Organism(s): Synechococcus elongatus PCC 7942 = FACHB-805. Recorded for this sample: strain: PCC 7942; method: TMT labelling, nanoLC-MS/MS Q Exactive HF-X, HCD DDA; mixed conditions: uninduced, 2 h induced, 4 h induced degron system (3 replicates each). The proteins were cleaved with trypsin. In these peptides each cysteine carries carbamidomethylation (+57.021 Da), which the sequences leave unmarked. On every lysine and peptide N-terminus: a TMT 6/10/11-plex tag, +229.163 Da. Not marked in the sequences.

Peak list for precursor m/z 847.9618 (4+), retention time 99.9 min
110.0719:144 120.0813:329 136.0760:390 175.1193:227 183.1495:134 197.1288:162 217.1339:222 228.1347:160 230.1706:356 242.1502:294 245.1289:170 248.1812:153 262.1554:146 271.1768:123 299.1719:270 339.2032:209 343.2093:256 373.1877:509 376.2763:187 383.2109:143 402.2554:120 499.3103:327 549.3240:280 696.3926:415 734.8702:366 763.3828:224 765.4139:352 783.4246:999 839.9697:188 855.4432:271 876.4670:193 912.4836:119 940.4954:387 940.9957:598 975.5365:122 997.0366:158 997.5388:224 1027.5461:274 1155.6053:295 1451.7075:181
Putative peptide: ATFFSPFQIQLGLGAIPLQVGEACDRPAR (0.90)
Modified residues: only the fixed ones | Elemental formula: C151[13C]4H243N40[15N]O42S | Mass error: +6.4 ppm | Matched intensity: 77% | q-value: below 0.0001
What each peak is:
120.0813  imm(F)
175.1193  y1
217.1339  internal PF-CO
228.1347  internal QV
230.1706  whole tag
242.1502  internal QI
245.1289  internal PF
299.1719  internal QLG
339.2032  internal PLQ
343.2093  y3
373.1877  internal PFQ
402.2554  b2
499.3103  y4
549.3240  b3
696.3926  b4
734.8702  y13 2+
765.4139  b5-H2O
783.4246  b5
855.4432  y16 2+
940.4954  y18 2+
940.9957  y18 2+ iso1
997.0366  y19 2+
997.5388  y19 2+ iso1
1027.5461  b7
1155.6053  b8
1451.7075  y13-NH3